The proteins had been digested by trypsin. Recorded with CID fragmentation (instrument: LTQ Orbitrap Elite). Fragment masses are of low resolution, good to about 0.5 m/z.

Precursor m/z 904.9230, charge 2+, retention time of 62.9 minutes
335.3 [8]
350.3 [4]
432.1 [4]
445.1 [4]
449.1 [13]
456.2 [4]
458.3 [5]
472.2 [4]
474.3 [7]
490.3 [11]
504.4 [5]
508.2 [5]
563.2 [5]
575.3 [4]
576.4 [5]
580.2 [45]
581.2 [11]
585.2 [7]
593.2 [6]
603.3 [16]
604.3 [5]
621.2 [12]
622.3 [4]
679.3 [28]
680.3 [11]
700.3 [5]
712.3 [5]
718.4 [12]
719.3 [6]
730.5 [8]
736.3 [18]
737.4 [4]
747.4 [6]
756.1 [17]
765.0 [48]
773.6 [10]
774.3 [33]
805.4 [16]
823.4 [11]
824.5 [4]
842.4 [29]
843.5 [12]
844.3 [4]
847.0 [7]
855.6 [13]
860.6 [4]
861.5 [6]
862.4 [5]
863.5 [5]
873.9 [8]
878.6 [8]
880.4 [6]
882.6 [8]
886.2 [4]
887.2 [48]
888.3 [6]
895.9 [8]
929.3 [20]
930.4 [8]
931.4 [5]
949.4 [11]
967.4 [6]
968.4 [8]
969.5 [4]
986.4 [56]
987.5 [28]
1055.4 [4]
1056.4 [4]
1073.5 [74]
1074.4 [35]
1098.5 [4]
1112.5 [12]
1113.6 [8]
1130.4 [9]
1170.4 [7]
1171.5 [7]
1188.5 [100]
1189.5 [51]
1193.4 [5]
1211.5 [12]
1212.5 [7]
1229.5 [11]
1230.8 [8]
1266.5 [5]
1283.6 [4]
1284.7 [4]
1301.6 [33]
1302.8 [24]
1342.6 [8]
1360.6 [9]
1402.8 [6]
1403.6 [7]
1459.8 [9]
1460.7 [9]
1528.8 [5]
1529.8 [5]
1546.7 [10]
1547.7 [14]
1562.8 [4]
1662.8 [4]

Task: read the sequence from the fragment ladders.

The precursor at m/z 904.9230 with charge 2+ has a neutral mass of 1807.831 Da.

The y ladder begins at 19.018 (water plus a proton) and is read from the C-terminus:
y ion 335.3: +316.3 = a gap that could be C(+57.02) + R
y ion 449.1: +113.8 = N
y ion 580.2: +131.1 = M
y ion 679.3: +99.1 = V
y ion 842.4: +163.1 = Y
y ion 929.3: +86.9 = S
y ion 986.4: +57.1 = G
y ion 1073.5: +87.1 = S
y ion 1188.5: +115.0 = D
y ion 1301.6: +113.1 = L/I
y ion 1459.8: +158.2 = a gap that could be A + S, or G + T
y ion 1546.7: +86.9 = S
Whole peptide (MH+) minus the last y ion: 262.1 = a gap that could be D + F, or D + M(+15.99), or M + M, or V + Y

b series | from N-terminus | start H+ (1.007):
b ion 350.3: +349.3 = a gap that could be W + Y
b ion 508.2: +157.9 = a gap that could be A + S, or G + T
b ion 621.2: +113.0 = L/I
b ion 736.3: +115.1 = D
b ion 823.4: +87.1 = S
b ion 880.4: +57.0 = G
b ion 967.4: +87.0 = S
b ion 1130.4: +163.0 = Y
b ion 1229.5: +99.1 = V
b ion 1360.6: +131.1 = M
b ion 1662.8: +302.2 = unidentified residues
Going from the last b ion to the whole peptide (MH+ minus water): 128.0 = K/Q

Across the two ladders, b 1662.8 to the complement of y 335.3: 188.3 = a gap that could be G + M, or S + T

What the steps support is [262.1]S[157.9]LDSGSYVMN[188.3](K/Q); they leave the rest open. Read L as L or I.

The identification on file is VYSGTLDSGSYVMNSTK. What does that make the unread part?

Gap 262.1 -> VY (262.132)
Gap 157.9 -> GT (158.069)
Gap 188.3 -> ST (188.080)
Its calculated mass is 1807.830 Da, and the precursor gives 1807.831.

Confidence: 0.99
Peak assignments: 335.3 is y3; 449.1 is y4; 580.2 is y5; 679.3 is y6; 842.4 is y7; 929.3 is y8; 986.4 is y9; 1073.5 is y10; 1188.5 is y11; 1301.6 is y12; 1459.8 is y14; 730.5 is y14^2; 1546.7 is y15; 774.3 is y15^2; 855.6 is y16^2; 350.3 is b3; 508.2 is b5; 621.2 is b6; 736.3 is b7; 823.4 is b8; 880.4 is b9; 967.4 is b10; 1130.4 is b11; 1229.5 is b12; 1360.6 is b13; 1662.8 is b16; 432.1 is y4-17; 563.2 is y5-17; 968.4 is y9-18; 1055.4 is y10-18; 1170.4 is y11-18; 1283.6 is y12-18; 765.0 is y15-18^2; 490.3 is b5-18; 603.3 is b6-18; 718.4 is b7-18; 805.4 is b8-18; 949.4 is b10-18; 1112.5 is b11-18; 1211.5 is b12-18; 1342.6 is b13-18; 593.2 is a6; 895.9 is p-18^2; 581.2 is y5 iso1; 622.3 is b6 iso1; 680.3 is y6 iso1; 737.4 is b7 iso1; 824.5 is b8 iso1; 843.5 is y7 iso1; 930.4 is y8 iso1; 987.5 is y9 iso1; 1074.4 is y10 iso1; 1113.6 is b11-18 iso1; 1189.5 is y11 iso1; 1212.5 is b12-18 iso1; 1460.7 is y14 iso1